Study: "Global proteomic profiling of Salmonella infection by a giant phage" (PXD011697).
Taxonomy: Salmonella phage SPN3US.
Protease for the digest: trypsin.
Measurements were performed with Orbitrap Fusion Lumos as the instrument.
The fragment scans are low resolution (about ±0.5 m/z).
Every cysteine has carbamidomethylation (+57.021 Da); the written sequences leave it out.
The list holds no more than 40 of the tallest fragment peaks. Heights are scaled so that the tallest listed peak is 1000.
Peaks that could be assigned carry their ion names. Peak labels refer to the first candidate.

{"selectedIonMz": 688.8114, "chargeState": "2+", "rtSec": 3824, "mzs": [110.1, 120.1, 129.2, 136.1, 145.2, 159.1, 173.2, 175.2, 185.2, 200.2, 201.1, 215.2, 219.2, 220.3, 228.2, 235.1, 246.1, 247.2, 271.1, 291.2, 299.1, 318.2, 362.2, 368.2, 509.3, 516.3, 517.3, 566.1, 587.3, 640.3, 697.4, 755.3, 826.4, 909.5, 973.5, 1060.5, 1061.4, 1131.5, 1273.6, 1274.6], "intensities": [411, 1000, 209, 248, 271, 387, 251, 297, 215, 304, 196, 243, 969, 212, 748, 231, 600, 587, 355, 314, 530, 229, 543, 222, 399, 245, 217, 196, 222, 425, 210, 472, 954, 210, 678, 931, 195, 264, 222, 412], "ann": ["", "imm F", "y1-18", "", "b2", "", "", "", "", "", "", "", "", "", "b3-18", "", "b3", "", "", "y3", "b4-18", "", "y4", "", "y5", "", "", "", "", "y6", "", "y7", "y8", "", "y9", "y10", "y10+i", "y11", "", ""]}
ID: SGTASFADMFAGSK [99%]
Monoisotopic mass: 1375.6078 Da | Error: +0.3 ppm | Intensity explained: 54% | Bond coverage: 10 of 13 | Residues the ladder does not order: S1-G2, G12-K14